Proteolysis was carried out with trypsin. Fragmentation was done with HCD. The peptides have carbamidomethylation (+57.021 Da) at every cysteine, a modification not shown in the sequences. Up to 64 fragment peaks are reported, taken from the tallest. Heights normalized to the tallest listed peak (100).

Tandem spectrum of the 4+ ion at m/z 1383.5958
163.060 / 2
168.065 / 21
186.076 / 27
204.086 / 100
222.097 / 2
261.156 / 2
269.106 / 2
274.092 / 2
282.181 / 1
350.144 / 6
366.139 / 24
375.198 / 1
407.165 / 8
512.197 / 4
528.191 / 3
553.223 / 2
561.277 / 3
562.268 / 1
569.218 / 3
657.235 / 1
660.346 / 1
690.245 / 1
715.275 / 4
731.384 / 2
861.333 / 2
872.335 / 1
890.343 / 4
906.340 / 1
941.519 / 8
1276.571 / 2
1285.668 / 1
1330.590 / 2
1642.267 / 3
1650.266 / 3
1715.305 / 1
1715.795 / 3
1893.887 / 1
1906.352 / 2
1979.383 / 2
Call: MHYDQSQPPYYNVTAMNVPIAVWNGGK with an N-glycan of about 2450 Da, composition not settled, taking the precursor as the M+1 isotope peak, 90%
Observed mass: 5530.354 Da
Ion assignments:
163.060 / 2 "unknown"
168.065 / 21 "HexNAc-2H2O"
186.076 / 27 "HexNAc-H2O"
204.086 / 100 "HexNAc"
222.097 / 2 "unknown"
261.156 / 2 "y3"
269.106 / 2 "b2"
274.092 / 2 "NeuAc-H2O"
282.181 / 1 "internal-PIA"
350.144 / 6 "unknown"
366.139 / 24 "HexHexNAc"
375.198 / 1 "y4"
407.165 / 8 "unknown"
512.197 / 4 "HexHexNAcFuc"
528.191 / 3 "Hex2HexNAc"
553.223 / 2 "unknown"
561.277 / 3 "y5"
562.268 / 1 "unknown"
569.218 / 3 "unknown"
657.235 / 1 "HexHexNAcNeuAc"
660.346 / 1 "y6"
690.245 / 1 "unknown"
715.275 / 4 "unknown"
731.384 / 2 "y7"
861.333 / 2 "unknown"
872.335 / 1 "b7-18"
890.343 / 4 "b7"
906.340 / 1 "unknown"
941.519 / 8 "y9"
1276.571 / 2 "unknown"
1285.668 / 1 "y12"
1330.590 / 2 "unknown"
1642.267 / 3 "Y1(2+)"
1650.266 / 3 "unknown"
1715.305 / 1 "Y1+Fuc(2+)"
1715.795 / 3 "Y1+Fuc(2+)+i"
1893.887 / 1 "unknown"
1906.352 / 2 "unknown"
1979.383 / 2 "unknown"